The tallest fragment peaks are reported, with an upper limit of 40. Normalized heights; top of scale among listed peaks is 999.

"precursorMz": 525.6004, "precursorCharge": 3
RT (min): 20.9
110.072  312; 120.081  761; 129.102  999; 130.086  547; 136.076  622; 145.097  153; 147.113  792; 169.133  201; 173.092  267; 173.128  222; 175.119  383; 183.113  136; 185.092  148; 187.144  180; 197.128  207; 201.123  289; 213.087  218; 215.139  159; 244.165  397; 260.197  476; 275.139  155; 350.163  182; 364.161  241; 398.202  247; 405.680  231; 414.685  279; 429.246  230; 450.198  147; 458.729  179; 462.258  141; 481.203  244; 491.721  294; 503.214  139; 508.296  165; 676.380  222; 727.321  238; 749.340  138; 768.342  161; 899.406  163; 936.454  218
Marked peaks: 110.072 -> H immonium, 129.102 -> y1-H2O+, 130.086 -> y1-NH3+, 136.076 -> Y immonium, 145.097 -> int TA-CO, 147.113 -> y1+, 173.092 -> int TA, 173.128 -> int LS-CO, 183.113 -> int LS-H2O, 187.144 -> int TL-CO, 197.128 -> int TL-H2O, 201.123 -> int LS, 215.139 -> int TL, 260.197 -> y2+, 364.161 -> b5++, 405.680 -> b6-H2O++, 414.685 -> b6++, 450.198 -> b7++, 462.258 -> y4+, 491.721 -> b8-H2O++, 676.380 -> y6+, 727.321 -> b5+, 899.406 -> b7+
Likeliest peptide: [Delta:H(2)C(2)]-HRDYETATLSDIK
Confidence in the match: 30%

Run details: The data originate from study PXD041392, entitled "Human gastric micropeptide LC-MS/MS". The sample was sourced from Homo sapiens. The study seeks to identify noncanonical micropeptides translated from small open reading frames, including those from noncoding RNAs, using a large predicted-ORF reference library and ultrafiltration-enriched tandem mass spectrometry. Samples include normal gastric tissue, gastric cancer tissue and gastric cancer cell lines; detected peptides were further studied by CRISPR screening for roles in cell proliferation. Experimental condition: extract: 3-10 kDa ultrafiltration fraction. Enzymatic digestion was performed using trypsin. Tandem mass spectra were obtained on Orbitrap Fusion Lumos by means of HCD fragmentation.